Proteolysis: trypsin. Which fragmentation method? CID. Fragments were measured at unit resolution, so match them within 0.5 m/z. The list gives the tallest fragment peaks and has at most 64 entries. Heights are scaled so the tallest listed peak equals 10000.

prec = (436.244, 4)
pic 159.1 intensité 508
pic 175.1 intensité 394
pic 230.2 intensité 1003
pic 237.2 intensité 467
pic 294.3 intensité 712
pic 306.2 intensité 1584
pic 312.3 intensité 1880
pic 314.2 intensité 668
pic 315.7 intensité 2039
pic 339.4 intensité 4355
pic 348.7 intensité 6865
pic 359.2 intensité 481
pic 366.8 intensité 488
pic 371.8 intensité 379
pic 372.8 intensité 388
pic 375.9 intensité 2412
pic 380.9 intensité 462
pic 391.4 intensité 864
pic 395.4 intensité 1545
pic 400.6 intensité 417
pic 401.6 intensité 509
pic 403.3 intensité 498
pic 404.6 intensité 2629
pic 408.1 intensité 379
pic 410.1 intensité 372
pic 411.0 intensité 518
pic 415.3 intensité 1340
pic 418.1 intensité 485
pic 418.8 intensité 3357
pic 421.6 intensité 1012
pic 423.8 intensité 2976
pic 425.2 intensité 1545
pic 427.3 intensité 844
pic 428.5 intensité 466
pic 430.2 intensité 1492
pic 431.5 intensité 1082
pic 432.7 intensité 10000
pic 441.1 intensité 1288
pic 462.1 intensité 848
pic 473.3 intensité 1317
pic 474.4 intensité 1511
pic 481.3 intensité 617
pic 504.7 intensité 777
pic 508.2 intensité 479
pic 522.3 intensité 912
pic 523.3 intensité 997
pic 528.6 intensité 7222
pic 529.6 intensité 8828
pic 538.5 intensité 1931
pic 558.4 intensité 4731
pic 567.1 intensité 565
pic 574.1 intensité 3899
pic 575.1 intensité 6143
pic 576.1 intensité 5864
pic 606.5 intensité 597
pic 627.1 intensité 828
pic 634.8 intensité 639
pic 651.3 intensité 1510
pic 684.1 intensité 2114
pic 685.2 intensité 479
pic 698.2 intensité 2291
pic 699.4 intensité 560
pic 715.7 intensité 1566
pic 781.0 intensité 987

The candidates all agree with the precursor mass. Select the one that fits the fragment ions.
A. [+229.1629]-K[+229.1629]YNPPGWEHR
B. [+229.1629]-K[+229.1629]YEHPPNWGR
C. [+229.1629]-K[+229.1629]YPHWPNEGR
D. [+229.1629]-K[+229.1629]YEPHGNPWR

A: [+229.1629]-K[+229.1629]YNPPGWEHR. Looking at matched b and y ions, we get 17 for A, 10 for B, 7 for C and 8 for D.

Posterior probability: 0.99
Annotated peaks: 159.1 (imm. W), 175.1 (y1), 312.3 (y2), 314.2 (y4^2), 375.9 (b2^2), 391.4 (y6^2), 432.7 (b3^2), 441.1 (y3), 481.3 (b4^2), 529.6 (b5^2), 558.4 (b6^2), 627.1 (y4), 651.3 (b7^2)